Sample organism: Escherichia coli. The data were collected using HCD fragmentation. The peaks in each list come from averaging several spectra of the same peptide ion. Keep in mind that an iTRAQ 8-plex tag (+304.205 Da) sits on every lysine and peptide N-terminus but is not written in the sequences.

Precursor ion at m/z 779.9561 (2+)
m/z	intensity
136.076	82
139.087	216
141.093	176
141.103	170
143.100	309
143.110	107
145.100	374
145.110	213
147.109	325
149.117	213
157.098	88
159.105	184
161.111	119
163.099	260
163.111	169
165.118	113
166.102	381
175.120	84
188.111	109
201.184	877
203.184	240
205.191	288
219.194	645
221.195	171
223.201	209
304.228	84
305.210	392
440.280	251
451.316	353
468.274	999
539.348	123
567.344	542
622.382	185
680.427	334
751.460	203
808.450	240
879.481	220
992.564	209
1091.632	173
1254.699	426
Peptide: YVLAGEGNK - almost certain
Formula: C56[13C]14H115N17[15N]2O20; Matched intensity: 40%; Bond coverage: 6 of 8; Taxon: Escherichia coli
Annotation: 451.316 [y1] | 622.382 [y3] | 808.450 [y5] | 879.481 [y6] | 992.564 [y7] | 1091.632 [y8] | 468.274 [b1] | 567.344 [b2] | 680.427 [b3] | 751.460 [b4] | 440.280 [a1] | 539.348 [a2] | 136.076 [Imm-Y] | 305.210 [whole tag]